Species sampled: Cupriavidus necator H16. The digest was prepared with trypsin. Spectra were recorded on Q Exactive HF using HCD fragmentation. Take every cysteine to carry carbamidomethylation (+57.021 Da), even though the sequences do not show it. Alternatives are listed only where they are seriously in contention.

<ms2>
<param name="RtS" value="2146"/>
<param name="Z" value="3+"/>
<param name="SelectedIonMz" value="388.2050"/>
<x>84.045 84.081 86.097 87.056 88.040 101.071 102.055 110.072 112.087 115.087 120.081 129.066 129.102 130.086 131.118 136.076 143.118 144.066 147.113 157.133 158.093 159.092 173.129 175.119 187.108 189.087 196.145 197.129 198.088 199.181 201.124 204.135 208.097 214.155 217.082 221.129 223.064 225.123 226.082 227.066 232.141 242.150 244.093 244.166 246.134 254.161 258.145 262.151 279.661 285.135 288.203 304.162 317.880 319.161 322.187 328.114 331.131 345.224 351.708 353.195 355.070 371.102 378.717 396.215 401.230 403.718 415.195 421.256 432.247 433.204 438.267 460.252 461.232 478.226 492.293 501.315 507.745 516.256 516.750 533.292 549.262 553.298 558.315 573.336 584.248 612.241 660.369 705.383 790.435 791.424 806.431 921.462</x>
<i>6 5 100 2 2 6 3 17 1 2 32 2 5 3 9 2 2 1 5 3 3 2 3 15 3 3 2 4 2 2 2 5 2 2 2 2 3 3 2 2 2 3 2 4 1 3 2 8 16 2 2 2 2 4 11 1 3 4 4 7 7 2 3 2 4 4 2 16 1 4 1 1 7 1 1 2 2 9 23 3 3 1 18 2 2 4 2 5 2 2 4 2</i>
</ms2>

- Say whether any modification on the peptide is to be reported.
  No modifications to list.

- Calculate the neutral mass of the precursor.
  1161.593 Da, where the mass equals 3 times (m/z − 1.00728).

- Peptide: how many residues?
  Number of residues: 9.

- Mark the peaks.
  m/z 175.12: y1 +R
m/z 322.19: y2 +F
m/z 421.26: y3 +V
m/z 558.32: y4 +H
m/z 279.66: y4++
m/z 705.38: y5 +F
m/z 353.20: y5++
m/z 806.43: y6 +T
m/z 403.72: y6++
m/z 921.46: y7 +D
m/z 461.23: y7++
m/z 242.15: b2 +LQ
m/z 158.09: y1-NH3
m/z 516.26: y8-H2O++
m/z 516.75: y8-NH3++
m/z 225.12: b2-NH3
m/z 214.16: a2
m/z 189.09: internal DT-CO
m/z 217.08: internal DT
m/z 244.09: internal QD
m/z 285.14: internal FH
m/z 84.05: imm(Q-NH3)
m/z 86.10: imm(L/I)
m/z 88.04: imm(D)
m/z 101.07: imm(Q)
m/z 110.07: imm(H)
m/z 112.09: imm(R-NH3)
m/z 120.08: imm(F)

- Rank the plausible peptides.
  LQDTFHVFR (firm)

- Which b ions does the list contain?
  b2.

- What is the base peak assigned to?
  The peak at m/z 86.097 comes from imm(L/I), that is, the immonium ion of leucine or isoleucine.